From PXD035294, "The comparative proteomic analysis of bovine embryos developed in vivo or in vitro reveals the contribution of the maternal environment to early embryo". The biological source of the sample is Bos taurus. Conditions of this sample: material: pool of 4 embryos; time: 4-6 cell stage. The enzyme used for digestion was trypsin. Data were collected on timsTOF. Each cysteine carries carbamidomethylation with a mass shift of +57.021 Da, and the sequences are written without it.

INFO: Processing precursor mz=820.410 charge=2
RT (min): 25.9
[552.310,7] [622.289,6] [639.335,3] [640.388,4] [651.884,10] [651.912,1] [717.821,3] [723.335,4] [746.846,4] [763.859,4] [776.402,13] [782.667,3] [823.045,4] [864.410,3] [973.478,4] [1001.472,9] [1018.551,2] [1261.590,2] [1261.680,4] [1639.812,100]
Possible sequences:
#1 IHQENELHSYLTR | strong
Modified residues: none
Formula: C71H110N22O23
Monoisotopic mass: 1638.8114 Da
Backbone bonds with an ion: 6 of 12
Order taken from the database: H2-Q3, E4-N5, E6-L7, Y10-R13
Fragment annotation:
m/z 552.310: y4
m/z 622.289: b5
m/z 639.335: y5
m/z 763.859: y12(2+)
m/z 776.402: y6
m/z 864.410: b7
m/z 973.478: a8
m/z 1001.472: b8
m/z 1018.551: y8
m/z 1261.590: y10
m/z 1639.812: precursor